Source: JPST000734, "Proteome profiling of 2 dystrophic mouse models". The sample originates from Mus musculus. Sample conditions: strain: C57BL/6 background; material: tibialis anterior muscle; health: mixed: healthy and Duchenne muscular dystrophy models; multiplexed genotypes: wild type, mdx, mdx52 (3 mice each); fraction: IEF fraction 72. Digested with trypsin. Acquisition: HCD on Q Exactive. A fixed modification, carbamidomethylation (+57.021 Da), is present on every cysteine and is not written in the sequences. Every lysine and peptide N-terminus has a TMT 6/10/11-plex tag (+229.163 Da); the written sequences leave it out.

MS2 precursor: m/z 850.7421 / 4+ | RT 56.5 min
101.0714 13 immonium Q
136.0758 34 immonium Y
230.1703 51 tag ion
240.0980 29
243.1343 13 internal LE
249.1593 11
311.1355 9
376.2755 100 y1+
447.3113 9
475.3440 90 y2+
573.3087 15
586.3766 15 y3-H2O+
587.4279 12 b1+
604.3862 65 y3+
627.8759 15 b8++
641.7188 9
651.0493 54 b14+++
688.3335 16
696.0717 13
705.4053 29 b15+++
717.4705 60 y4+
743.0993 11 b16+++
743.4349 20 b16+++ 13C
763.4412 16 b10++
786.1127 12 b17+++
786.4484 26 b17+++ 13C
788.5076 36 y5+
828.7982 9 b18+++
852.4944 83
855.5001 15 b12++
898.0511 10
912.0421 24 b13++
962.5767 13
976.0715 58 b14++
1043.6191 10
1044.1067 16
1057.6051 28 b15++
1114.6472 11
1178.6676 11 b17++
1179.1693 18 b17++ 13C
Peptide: KSPTGPLDRDALLQYLEQQALEVK (0.99)
PTMs: only the fixed ones | Chemical formula: C144[13C]12H258N35[15N]3O45 | Calculated monoisotopic mass: 3398.9382 Da | Error: +0.3 ppm | Explained intensity: 77% | Backbone bonds with an ion: 15 of 23 | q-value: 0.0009 | Protein match: Tropomodulin-4 (Tmod4, Q9JLH8) | Position in protein: 57-80 | Precursor neutral mass: 3398.939 Da | Order not shown by the fragments: S2-D8, R9-D10, A11-L12